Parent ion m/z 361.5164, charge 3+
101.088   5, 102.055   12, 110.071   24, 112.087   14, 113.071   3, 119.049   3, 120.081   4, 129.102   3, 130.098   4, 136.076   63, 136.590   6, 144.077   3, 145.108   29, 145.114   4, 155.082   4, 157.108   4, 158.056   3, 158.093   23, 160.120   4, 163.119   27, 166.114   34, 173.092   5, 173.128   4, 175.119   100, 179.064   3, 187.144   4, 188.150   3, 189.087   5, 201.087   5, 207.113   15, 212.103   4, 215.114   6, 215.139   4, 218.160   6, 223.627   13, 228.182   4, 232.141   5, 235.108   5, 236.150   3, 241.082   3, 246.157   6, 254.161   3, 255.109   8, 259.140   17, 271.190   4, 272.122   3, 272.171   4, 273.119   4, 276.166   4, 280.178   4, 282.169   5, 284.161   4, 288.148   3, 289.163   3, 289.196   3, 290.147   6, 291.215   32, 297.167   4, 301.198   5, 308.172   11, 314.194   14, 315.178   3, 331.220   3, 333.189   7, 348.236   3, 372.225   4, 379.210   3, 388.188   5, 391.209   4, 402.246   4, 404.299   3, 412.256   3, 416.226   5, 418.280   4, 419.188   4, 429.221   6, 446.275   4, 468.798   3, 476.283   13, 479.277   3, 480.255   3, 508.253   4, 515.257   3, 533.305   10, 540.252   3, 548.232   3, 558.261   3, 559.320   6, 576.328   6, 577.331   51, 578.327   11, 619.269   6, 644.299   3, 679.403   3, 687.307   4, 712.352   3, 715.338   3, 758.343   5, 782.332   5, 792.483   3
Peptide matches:
  [iTRAQ4plex]-YAEEDRR: 0.70
  [iTRAQ4plex]-YAEERDR: 0.25
Different peptides fit this precursor.
Fragment matches for the first candidate:
102.055 → imm(E)
112.087 → imm(R-17)
136.076 → imm(Y)
145.108 → cleaved tag
157.108 → y1-18
158.093 → y1-17
166.114 → y2(2+)
175.119 → y1
215.114 → y3-17(2+)
223.627 → y3(2+)
280.178 → a1
288.148 → y4(2+)
308.172 → b1
314.194 → y2-17
331.220 → y2
379.210 → b2
388.188 → y6(2+)
429.221 → y3-17
480.255 → a3
508.253 → b3
558.261 → y4-17
687.307 → y5-17
758.343 → y6-17

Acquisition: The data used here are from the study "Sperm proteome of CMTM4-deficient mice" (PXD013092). Sample from Mus musculus. Experimental condition: material: sperm; itraq mix: Cmtm4 knockout and wild type. Protease used: trypsin. Mass spectrometer used: Q Exactive.